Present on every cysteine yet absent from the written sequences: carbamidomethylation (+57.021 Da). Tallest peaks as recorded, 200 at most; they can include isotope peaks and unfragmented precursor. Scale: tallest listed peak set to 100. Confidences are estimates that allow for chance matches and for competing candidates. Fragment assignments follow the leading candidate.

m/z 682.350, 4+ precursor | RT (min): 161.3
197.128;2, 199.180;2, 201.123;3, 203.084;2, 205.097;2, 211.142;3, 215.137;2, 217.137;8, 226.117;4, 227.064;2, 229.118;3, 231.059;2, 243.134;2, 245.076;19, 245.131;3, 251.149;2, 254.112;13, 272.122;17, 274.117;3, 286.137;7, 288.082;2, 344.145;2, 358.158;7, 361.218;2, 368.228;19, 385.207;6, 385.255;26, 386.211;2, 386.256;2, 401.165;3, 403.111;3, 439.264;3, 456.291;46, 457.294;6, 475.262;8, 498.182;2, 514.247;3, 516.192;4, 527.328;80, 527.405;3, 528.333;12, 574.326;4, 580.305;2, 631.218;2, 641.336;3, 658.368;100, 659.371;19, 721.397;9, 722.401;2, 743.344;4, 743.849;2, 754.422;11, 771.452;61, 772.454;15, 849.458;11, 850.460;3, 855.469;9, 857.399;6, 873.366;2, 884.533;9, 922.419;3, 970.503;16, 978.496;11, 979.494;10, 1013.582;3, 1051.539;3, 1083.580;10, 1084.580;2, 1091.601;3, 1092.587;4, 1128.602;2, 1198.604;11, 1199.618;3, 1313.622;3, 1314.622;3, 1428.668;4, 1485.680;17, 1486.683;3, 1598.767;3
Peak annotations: 385.255 -> y3 +PLR, 456.291 -> y4 +A, 527.328 -> y5 +A, 658.368 -> y6 +M, 771.452 -> y7 +I, 884.533 -> y8 +I, 1013.582 -> y9 +E, 1128.602 -> y10 +D, 205.097 -> b2 +FG, 641.336 -> b6, 754.422 -> b7 +L, 855.469 -> b8 +T, 970.503 -> b9 +D, 1083.580 -> b10 +L, 1198.604 -> b11 +D, 1313.622 -> b12 +D, 1428.668 -> b13 +D, 1485.680 -> b14 +G, 743.344 -> b14 2+, 1598.767 -> b15 +L, 857.399 -> b16 2+ +D, 368.228 -> y3-NH3, 439.264 -> y4-NH3, 274.117 -> b3-H2O, 197.128 -> int(LT-H2O), 201.123 -> int(DL-CO), 203.084 -> int(MA), 211.142 -> int(PL), 215.137 -> int(LT), 217.137 -> int(IM-CO), 227.064 -> int(DE-H2O), 229.118 -> int(DL), 231.059 -> int(DD), 243.134 -> int(EI), 245.076 -> int(DE), 245.131 -> int(IM), 251.149 -> int(LH), 286.137 -> int(DGL), 288.082 -> int(DDG), 344.145 -> int(DLD), 358.158 -> int(LDE), 401.165 -> int(DDGL), 403.111 -> int(DDDG), 386.256 -> y3 iso1, 457.294 -> y4 iso1, 528.333 -> y5 iso1, 659.371 -> y6 iso1, 743.849 -> b14 2+ iso1, 772.454 -> y7 iso1, 1084.580 -> b10 iso1, 1314.622 -> b12 iso1, 1486.683 -> b14 iso1
Top hit: FGSVLHLTDLDDDGLDEIIMAAPLR [secure]
Formula: C120H192N30O40S
Monoisotopic mass: 2725.3633 Da
Share of listed intensity explained: 81%
Cleavages seen: 18 of 24
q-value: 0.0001

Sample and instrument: The proteins underwent trypsin digestion. Acquired on Q Exactive Plus.